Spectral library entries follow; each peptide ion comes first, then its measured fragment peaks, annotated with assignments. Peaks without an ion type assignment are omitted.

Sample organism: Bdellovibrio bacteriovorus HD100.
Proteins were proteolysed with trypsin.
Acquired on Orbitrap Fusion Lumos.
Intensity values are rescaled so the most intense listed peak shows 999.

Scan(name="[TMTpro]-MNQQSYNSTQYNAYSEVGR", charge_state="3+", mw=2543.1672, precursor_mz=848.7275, masses=[136.076, 232.140, 305.215, 331.209, 436.253, 460.251, 547.282, 550.299, 678.354, 710.345, 778.419, 781.386, 806.413, 893.447, 895.427, 1056.512, 1058.486, 1170.550, 1186.547, 1287.598, 1374.627, 1488.669], heights=[483, 185, 227, 294, 535, 160, 539, 451, 602, 567, 162, 436, 659, 628, 796, 358, 999, 260, 522, 318, 319, 394], ann=["Y immonium", "y(2)", "cleaved tag", "y(3)", "b(1)", "y(4)", "y(5)", "b(2)", "b(3)", "y(6)", "a(4)", "y(7)", "b(4)", "b(5)", "y(8)", "b(6)", "y(9)", "b(7)", "y(10)", "y(11)", "y(12)", "y(13)"])
Match confidence: confident, 99%

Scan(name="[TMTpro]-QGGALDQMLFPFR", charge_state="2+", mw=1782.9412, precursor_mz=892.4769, masses=[217.134, 245.128, 305.160, 305.214, 402.213, 405.278, 419.239, 433.273, 490.292, 547.314, 549.279, 566.308, 590.358, 618.352, 679.389, 703.439, 731.436, 810.431, 846.463, 883.472, 883.962, 921.465, 938.489, 957.492, 974.520, 1036.482, 1053.519, 1077.560, 1105.560, 1166.598, 1218.646, 1237.641, 1294.648, 1351.679, 1365.707], heights=[24, 35, 39, 73, 212, 74, 202, 241, 53, 50, 60, 109, 38, 163, 77, 19, 116, 34, 228, 61, 85, 74, 999, 22, 181, 28, 76, 21, 153, 58, 153, 39, 86, 334, 81], ann=["internal-FP-CO", "internal-FP", "y(2)-NH3", "cleaved tag", "y(3)-NH3", "a(1)", "y(3)", "b(1)", "b(2)", "b(3)", "y(4)-NH3", "y(4)", "a(4)", "b(4)", "y(5)", "a(5)", "b(5)", "y(6)", "b(6)", "p-H2O²⁺", "p-NH3²⁺", "y(7)-NH3", "y(7)", "b(7)-NH3", "b(7)", "y(8)-NH3", "y(8)", "a(8)", "b(8)", "y(9)", "b(9)", "y(10)", "y(11)", "y(12)", "b(10)"])
Match confidence: confident, 99%

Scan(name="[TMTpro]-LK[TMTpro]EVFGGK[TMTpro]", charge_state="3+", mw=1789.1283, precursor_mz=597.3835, masses=[305.213, 390.303, 418.298, 425.802, 451.319, 490.325, 508.340, 539.859, 565.361, 613.396, 641.901, 670.408, 686.924, 712.430, 811.499, 940.539, 979.644, 1078.708], heights=[332, 209, 587, 180, 157, 926, 246, 732, 804, 368, 69, 89, 371, 999, 428, 364, 145, 154], ann=["cleaved tag", "a(1)", "b(1)", "b(2)²⁺", "y(1)", "b(3)²⁺", "y(2)", "b(4)²⁺", "y(3)", "b(5)²⁺", "b(6)²⁺", "b(7)²⁺", "y(7)²⁺", "y(4)", "y(5)", "y(6)", "b(3)", "b(4)"])
Match confidence: confident, 99%

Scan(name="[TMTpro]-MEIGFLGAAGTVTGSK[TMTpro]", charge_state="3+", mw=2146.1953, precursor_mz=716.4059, masses=[120.081, 200.102, 201.123, 242.150, 305.215, 318.181, 436.255, 451.319, 538.351, 565.297, 595.373, 650.386, 678.378, 696.420, 735.402, 795.489, 854.476, 864.460, 882.470, 896.537, 935.547, 953.556, 967.556, 995.554, 1006.584, 1024.589, 1052.575, 1095.614, 1123.612, 1134.640, 1194.649, 1251.673, 1334.706, 1335.712], heights=[259, 27, 47, 32, 45, 41, 83, 308, 319, 177, 706, 24, 222, 980, 745, 178, 126, 133, 999, 56, 52, 117, 17, 250, 27, 31, 187, 32, 132, 32, 76, 36, 42, 44], ann=["F immonium", "internal-GAA", "internal-TV", "internal-LGA", "cleaved tag", "internal-IGF", "b(1)", "y(1)", "y(2)", "b(2)", "y(3)", "a(3)", "b(3)", "y(4)", "b(4)", "y(5)", "a(5)", "b(5)-H2O", "b(5)", "y(6)", "y(7)-H2O", "y(7)", "a(6)", "b(6)", "y(8)-H2O", "y(8)", "b(7)", "a(8)", "b(8)", "y(10)-H2O", "b(9)", "b(10)", "b(11)-H2O", "b(11)-H2O isotope"])
Match confidence: confident, 99%